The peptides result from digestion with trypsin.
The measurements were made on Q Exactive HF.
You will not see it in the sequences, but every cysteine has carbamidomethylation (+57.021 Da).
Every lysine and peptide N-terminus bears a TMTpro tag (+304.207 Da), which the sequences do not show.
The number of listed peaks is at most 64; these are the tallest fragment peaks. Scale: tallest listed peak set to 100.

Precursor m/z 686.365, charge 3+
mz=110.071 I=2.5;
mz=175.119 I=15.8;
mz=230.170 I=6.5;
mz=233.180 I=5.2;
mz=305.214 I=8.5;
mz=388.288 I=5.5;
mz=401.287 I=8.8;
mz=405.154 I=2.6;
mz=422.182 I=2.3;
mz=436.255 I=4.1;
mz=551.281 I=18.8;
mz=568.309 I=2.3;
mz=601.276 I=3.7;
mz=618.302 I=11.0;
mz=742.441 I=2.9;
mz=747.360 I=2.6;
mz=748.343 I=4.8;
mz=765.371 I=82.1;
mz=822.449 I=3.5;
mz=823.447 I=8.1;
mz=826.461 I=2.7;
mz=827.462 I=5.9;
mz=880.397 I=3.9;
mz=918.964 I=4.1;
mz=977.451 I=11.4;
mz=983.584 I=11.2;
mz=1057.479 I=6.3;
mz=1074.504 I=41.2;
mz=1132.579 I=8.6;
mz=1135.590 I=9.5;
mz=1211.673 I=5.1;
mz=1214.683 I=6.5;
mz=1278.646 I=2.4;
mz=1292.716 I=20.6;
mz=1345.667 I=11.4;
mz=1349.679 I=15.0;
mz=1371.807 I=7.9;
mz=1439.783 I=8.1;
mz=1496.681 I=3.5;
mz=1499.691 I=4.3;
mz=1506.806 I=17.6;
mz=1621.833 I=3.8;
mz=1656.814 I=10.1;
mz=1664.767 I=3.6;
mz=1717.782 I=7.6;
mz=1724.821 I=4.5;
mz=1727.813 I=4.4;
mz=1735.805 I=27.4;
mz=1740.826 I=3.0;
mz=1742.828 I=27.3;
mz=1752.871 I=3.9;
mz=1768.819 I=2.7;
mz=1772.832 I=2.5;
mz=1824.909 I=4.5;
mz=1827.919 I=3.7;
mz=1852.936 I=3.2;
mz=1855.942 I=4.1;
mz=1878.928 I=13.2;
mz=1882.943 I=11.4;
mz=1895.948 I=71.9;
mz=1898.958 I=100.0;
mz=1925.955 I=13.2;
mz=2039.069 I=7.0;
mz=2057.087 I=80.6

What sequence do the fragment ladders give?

Neutral mass 2056.073 Da (precursor m/z 686.365, 3+).

Starting from water plus a proton (19.018), the y series reads from the C-terminus:
y1 175.119: +156.101 = R
y3 422.182: +247.063 = possibly C(+57.02) + S
y5 618.302: +196.120 = possibly P + V
y6 765.371: +147.069 = F
y7 880.397: +115.026 = D
y8 977.451: +97.054 = P
y9 1074.504: +97.053 = P
y10 1506.806: +432.302 = K(+304.21)
y11 1621.833: +115.027 = D
Last y ion to whole peptide (MH+): 435.25 = M with the terminal +304.21

b series, read from the N-terminus, beginning at a proton (1.007):
b1 436.255: +435.248 = M with the terminal +304.21
b2 551.281: +115.026 = D
b3 983.584: +432.303 = K(+304.21)
b ion 1292.716: +309.132 = a gap (residues unknown)
b ion 1439.783: +147.067 = F

Combined: MDKPPDF[gap 196.120][gap 247.063]R. These steps give only the mass of each gap.

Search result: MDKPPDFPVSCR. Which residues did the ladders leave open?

196.120 = PV (calculated 196.121)
247.063 = SC(+57.02) (calculated 247.063)
Total: 2056.073 Da calculated, 2056.073 Da from the precursor.

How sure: 0.99
Peak labels:
175.119 → y1+
422.182 → y3+
618.302 → y5+
765.371 → y6+
880.397 → y7+
977.451 → y8+
1074.504 → y9+
1506.806 → y10+
1621.833 → y11+
436.255 → b1+
551.281 → b2+
983.584 → b3+
1292.716 → b6+
1439.783 → b7+
405.154 → y3-NH3+
601.276 → y5-NH3+
747.360 → y6-H2O+
748.343 → y6-NH3+
1057.479 → y9-NH3+
2057.087 → precursor+
742.441 → internal DKPP
305.214 → whole tag